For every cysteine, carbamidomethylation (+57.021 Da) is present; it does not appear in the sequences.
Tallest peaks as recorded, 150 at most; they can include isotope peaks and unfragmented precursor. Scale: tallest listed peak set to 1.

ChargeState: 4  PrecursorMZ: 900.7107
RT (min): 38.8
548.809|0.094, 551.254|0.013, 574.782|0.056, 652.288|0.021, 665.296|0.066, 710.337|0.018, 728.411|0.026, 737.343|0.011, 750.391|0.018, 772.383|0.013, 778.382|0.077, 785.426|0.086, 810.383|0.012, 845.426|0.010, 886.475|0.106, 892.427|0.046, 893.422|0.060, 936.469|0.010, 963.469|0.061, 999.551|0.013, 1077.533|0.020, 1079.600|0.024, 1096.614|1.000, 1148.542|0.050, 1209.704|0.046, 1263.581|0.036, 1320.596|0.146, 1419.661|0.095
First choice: HAGDLGNINANADGVAETTIVDNQIPLTGPNSVVGR (0.90)
Mods: none
Formula: C151H247N47O55
Theoretical neutral mass: 3598.7976 Da
Share of listed intensity explained: 95%
Backbone bonds with an ion: 16 of 35
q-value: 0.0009
Taxon: Arabidopsis thaliana
Observed mass: 3598.814 Da
Residues whose order the peaks leave open: H1-G6, N11-A12, A16-E17, T18-Q24, P30-R36
Fragment matches: 548.809 [y11++] | 551.254 [b6+] | 574.782 [b12++] | 652.288 [b14-NH3++] | 665.296 [b7+] | 710.337 [b15++] | 728.411 [y7+] | 737.343 [b16-NH3++] | 750.391 [a8+] | 778.382 [b8+] | 785.426 [y8+] | 810.383 [b17++] | 886.475 [y9+] | 892.427 [b9+] | 963.469 [b10+] | 999.551 [y10+] | 1079.600 [y11-NH3+] | 1096.614 [y11+] | 1148.542 [b12+] | 1209.704 [y12+] | 1263.581 [b13+] | 1320.596 [b14+] | 1419.661 [b15+]

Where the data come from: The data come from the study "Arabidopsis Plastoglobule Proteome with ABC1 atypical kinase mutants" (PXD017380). Taxonomy: Arabidopsis thaliana. Digestion enzyme: trypsin. The instrument was Q Exactive.